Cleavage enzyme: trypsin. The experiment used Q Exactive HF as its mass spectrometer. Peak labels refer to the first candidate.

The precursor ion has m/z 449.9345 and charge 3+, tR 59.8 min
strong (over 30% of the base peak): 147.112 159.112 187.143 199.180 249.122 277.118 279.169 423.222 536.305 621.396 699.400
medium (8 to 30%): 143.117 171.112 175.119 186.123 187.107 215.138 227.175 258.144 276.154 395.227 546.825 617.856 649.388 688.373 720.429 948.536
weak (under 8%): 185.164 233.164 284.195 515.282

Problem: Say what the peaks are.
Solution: y1 = 147.112; y2 = 276.154; y3 = 423.222; y4 = 536.305; y5 = 649.388; y6 = 720.429; y8 = 948.536; y11++ = 617.856; b2 = 215.138; b5 = 515.282; b5++ = 258.144; b7 = 699.400; a2 = 187.143; int(GK) = 186.123; int(LI-CO) = 199.180; int(LI) = 227.175; int(FE-CO) = 249.122; int(FE) = 277.118

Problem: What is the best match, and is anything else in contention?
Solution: LTGKN(deam)IALIFEK (0.95)

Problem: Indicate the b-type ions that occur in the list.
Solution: b2, b5 and b7.

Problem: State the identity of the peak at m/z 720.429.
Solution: The signal at m/z 720.429 corresponds to y6, namely the last 6 residues (ALIFEK), charge 1+.